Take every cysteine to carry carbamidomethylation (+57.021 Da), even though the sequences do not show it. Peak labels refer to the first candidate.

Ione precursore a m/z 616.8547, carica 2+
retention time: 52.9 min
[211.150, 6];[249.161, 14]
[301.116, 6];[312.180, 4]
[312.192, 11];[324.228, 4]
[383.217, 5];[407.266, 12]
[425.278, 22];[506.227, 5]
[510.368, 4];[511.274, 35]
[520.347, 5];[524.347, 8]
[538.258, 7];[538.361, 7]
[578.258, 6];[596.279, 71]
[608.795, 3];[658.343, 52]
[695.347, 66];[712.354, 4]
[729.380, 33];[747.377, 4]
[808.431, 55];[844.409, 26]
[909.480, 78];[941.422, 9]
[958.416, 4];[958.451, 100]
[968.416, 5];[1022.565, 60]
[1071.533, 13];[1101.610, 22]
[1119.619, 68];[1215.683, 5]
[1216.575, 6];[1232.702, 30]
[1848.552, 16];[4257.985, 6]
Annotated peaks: 312.19 (int(PLT)), 324.23 (b3), 407.27 (b4-H2O), 425.28 (b4), 510.37 (a5), 520.35 (b5-H2O), 524.35 (int(PLTLV)), 538.36 (b5), 596.28 (y5), 695.35 (y6), 808.43 (y7), 909.48 (y8), 1022.57 (y9), 1101.61 (y10-H2O), 1119.62 (y10), 1232.70 (parent)
Best candidate: LPLTLVGNSYR, 0.99
PTMs: none | Precursor mass error: +1.9 ppm | Share of listed intensity explained: 58% | Bonds covered: 6 of 10

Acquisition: The origin of the sample is Adineta vaga. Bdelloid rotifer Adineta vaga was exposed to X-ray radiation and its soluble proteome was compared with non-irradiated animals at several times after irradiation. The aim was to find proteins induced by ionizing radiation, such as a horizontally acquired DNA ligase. Experimental condition: material: whole animal soluble protein extract. The digestion used trypsin. The measurements were made on timsTOF Pro.